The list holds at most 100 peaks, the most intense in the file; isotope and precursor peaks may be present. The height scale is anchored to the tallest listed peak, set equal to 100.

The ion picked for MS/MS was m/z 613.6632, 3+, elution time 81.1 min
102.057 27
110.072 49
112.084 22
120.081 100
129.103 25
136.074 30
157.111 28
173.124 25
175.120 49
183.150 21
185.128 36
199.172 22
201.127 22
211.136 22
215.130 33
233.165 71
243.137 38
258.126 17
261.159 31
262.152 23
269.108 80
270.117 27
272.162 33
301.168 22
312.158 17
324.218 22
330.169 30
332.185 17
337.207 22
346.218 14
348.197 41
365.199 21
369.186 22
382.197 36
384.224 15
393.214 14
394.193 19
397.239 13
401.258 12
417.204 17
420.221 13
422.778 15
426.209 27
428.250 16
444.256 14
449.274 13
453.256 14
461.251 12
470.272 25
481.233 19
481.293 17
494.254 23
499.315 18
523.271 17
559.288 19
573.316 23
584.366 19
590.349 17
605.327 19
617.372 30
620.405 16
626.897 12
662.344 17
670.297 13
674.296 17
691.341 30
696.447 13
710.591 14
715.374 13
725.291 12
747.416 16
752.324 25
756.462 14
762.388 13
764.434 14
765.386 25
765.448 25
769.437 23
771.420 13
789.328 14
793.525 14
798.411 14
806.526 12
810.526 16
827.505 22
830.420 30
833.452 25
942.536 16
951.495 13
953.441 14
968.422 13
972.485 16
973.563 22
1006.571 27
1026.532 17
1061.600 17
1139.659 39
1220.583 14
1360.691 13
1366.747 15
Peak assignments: immonium F = 120.081; y1 = 175.120; y2 = 262.152; y9²⁺ = 417.204; y4 = 420.221; b5 = 617.372; y7 = 691.341; b6-NH3 = 747.416; y8 = 762.388; b6 = 764.434; b8 = 1006.571
Potential peptides:
1) RLFSIFLEAAAAESASR, probability 90%
Precursor mass error: -0.5 ppm; Explained intensity: 15%; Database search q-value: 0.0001; Precursor neutral mass: 1837.968 Da

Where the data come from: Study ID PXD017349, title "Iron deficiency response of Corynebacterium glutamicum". Material from Corynebacterium glutamicum ATCC 13032 was analysed. The study examines how the soil bacterium Corynebacterium glutamicum adjusts its proteome to iron limitation during growth in glucose minimal medium. Wild-type cells were grown with regular (36 µM) or low (1 µM) iron in biological triplicates, with technical replicates, and harvested in late exponential phase. They were analysed by shotgun nanoLC-MS/MS and SWATH-MS quantification. Conditions of this sample: strain: ATCC 13032; genotype: wild type; material: cells; medium: glucose minimal medium; time: late exponential phase; treatment: regular iron; dose: 36 µM iron. The protease here was trypsin. Note that the instrument was TripleTOF 6600.